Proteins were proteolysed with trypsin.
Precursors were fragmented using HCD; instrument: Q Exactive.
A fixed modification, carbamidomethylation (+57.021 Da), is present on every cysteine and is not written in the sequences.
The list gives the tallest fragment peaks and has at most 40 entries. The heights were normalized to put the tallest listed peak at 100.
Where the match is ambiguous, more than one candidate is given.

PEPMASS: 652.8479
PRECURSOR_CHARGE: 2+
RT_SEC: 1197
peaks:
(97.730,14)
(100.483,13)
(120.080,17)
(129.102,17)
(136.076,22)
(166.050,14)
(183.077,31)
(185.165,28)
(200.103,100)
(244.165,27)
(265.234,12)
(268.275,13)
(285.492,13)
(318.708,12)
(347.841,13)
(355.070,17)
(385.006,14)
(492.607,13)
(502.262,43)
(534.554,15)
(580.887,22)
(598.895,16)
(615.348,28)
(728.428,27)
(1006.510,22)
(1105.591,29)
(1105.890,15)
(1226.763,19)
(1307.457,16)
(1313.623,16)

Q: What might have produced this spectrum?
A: AQVDYILGSNPK (99%)

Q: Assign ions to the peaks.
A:
y1-H2O: 129.102
Imm-Y: 136.076
b2-NH3: 183.077
b2: 200.103
y2: 244.165
y5: 502.262
y6: 615.348
y7: 728.428
y9: 1006.510
y10: 1105.591

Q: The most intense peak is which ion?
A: mz=200.103; ion=b2; description=the first 2 residues (AQ), charge 1+

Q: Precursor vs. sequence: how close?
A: Error in ppm: +3.1 (calculated m/z 652.8459).